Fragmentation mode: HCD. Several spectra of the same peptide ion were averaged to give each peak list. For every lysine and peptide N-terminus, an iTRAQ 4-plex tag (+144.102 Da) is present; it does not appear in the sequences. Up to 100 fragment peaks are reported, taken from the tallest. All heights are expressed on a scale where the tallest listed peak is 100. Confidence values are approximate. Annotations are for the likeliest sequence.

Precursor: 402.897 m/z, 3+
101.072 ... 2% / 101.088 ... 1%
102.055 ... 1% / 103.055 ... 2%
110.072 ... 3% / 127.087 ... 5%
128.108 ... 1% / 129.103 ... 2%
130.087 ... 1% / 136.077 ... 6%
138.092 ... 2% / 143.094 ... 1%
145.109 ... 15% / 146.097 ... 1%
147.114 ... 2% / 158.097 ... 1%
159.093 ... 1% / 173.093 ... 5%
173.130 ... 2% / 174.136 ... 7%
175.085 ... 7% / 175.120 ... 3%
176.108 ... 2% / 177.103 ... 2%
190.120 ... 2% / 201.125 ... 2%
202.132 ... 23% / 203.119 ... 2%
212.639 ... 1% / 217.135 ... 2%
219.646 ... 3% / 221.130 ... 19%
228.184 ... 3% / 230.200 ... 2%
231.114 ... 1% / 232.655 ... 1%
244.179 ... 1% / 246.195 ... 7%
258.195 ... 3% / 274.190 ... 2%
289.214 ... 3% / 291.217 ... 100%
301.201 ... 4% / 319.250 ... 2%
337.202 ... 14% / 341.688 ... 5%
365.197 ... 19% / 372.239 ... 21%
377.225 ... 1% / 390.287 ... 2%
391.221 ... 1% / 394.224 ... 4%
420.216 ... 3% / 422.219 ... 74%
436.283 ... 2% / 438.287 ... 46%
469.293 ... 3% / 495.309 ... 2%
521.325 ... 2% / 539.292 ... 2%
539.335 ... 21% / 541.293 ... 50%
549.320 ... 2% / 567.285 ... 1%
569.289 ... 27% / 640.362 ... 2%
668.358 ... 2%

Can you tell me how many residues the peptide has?
Length: 8 residues.

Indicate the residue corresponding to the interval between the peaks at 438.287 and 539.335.
Gap 101.048: threonine (T), residue mass 101.048.

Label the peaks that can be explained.
291.217  y1 +K
438.287  y2 +F
219.646  y2^2
539.335  y3 +T
202.132  b1 +G
365.197  b2 +Y
422.219  b3 +G
569.289  b4 +F
668.358  b5 +V
274.190  y1-NH3
521.325  y3-H2O
174.136  a1
337.202  a2
394.224  a3
541.293  a4
640.362  a5
173.130  VT-CO internal
201.125  VT internal
136.077  imm(Y)
145.109  tag ion

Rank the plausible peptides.
1) GYGFVTFK [99%]